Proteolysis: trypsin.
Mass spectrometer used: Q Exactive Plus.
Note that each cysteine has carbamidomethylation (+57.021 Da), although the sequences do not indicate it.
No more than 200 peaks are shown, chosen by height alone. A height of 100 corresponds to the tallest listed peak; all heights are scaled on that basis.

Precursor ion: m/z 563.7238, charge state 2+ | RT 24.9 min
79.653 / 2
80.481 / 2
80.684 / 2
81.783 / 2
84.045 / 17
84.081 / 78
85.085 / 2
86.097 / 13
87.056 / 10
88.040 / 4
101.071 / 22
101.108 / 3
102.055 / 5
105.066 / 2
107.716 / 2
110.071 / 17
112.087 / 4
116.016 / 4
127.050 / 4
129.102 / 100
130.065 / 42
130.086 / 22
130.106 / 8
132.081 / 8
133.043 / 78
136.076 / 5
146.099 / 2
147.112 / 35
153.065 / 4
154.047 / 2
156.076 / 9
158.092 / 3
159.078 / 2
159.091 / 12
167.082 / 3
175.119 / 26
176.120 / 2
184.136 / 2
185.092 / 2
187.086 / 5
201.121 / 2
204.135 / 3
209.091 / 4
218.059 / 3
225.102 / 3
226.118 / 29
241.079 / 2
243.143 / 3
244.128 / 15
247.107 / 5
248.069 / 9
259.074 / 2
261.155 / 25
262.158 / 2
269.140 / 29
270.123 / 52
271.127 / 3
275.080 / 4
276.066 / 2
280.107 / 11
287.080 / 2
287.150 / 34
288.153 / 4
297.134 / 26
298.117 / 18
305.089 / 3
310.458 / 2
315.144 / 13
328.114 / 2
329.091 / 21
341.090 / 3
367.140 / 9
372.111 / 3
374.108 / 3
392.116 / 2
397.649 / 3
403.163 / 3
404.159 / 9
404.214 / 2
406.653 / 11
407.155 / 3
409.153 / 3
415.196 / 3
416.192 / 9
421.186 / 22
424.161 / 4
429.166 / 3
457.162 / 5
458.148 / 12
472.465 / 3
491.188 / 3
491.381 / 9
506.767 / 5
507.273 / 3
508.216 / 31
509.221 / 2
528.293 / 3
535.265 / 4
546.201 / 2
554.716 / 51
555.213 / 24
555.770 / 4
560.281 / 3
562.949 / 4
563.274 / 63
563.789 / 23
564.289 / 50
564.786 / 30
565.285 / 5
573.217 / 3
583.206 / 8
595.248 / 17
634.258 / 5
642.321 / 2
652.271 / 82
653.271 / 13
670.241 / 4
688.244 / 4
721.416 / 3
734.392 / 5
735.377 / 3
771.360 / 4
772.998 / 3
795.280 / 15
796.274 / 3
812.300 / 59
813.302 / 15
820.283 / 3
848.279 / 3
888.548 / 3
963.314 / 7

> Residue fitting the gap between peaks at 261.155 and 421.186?
Gap of 160.031 observed, consistent with residue mass 160.031 for cysteine (C) with carbamidomethylation.

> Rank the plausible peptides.
QWCGSSCNK
Reliability: confident, 99%

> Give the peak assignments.
84.05 is imm. Q-NH3 | 84.08 is imm. K-NH3 | 85.09 is imm. K-NH3 iso1 | 87.06 is imm. N | 101.07 is a1 | 101.11 is imm. K | 129.10 is y1-H2O | 130.09 is y1-NH3 | 130.11 is y1-H2O iso1 | 133.04 is imm. C(cam) | 147.11 is y1 | 159.09 is imm. W | 218.06 is int(CG) | 243.14 is y2-H2O | 244.13 is y2-NH3 | 248.07 is int(SC) | 261.16 is y2 | 262.16 is y2 iso1 | 275.08 is int(CN) | 287.08 is int(CGS-H2O) | 287.15 is a2 | 288.15 is a2 iso1 | 297.13 is b2-H2O | 298.12 is b2-NH3 | 305.09 is int(CGS) | 315.14 is b2 | 397.65 is y7-H2O^2+ | 404.16 is y3-NH3 | 406.65 is y7^2+ | 407.16 is y7^2+ iso1 | 421.19 is y3 | 457.16 is b3-H2O | 458.15 is b3-NH3 | 491.19 is y4-NH3 | 508.22 is y4 | 509.22 is y4 iso1 | 554.72 is precursor-H2O^2+ | 555.21 is precursor-H2O^2+ iso1 | 595.25 is y5 | 634.26 is y6-H2O | 652.27 is y6 | 653.27 is y6 iso1 | 688.24 is b6-H2O | 795.28 is y7-NH3 | 812.30 is y7 | 813.30 is y7 iso1 | 848.28 is b7-H2O | 963.31 is b8-NH3

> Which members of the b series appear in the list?
b2.